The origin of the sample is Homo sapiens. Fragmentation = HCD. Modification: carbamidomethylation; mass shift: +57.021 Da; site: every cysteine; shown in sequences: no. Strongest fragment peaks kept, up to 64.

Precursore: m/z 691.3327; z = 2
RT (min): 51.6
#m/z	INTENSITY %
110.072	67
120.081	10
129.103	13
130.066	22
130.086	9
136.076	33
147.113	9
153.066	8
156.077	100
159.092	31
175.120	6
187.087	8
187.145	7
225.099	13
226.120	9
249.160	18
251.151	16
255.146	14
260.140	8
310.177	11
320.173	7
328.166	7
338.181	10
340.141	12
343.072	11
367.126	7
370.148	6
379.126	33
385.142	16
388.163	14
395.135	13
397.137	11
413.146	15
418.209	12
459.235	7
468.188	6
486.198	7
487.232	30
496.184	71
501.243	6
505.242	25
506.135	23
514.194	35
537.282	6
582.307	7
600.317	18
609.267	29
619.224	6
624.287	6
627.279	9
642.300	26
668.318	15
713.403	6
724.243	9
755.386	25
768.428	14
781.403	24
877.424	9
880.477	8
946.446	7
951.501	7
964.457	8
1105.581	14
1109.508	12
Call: (-17.03)-QDWTILHSYVH
How sure: almost certain, 99%
Molecular formula: C65H88N16O18 | Matched intensity: 62% | Bond coverage: 8 of 10 | Neutral mass: 1380.651 Da | Stretches of unproven order: Q1-W3
Peak annotations:
110.072  imm. H
136.076  imm. Y
156.077  y1
159.092  imm. W
225.099  int. HS
251.151  int. LH
255.146  y2
320.173  int. LHS-H2O
338.181  int. LHS
388.163  int. HSY
395.135  b3-H2O
413.146  b3
418.209  y3
486.198  a4
487.232  y4-H2O
496.184  b4-H2O
501.243  int. LHSY
505.242  y4
514.194  b4
609.267  b5-H2O
624.287  y5-H2O
627.279  b5
642.300  y5
755.386  y6
877.424  b7
946.446  b8-H2O
951.501  y8-H2O
964.457  b8
1109.508  b9-H2O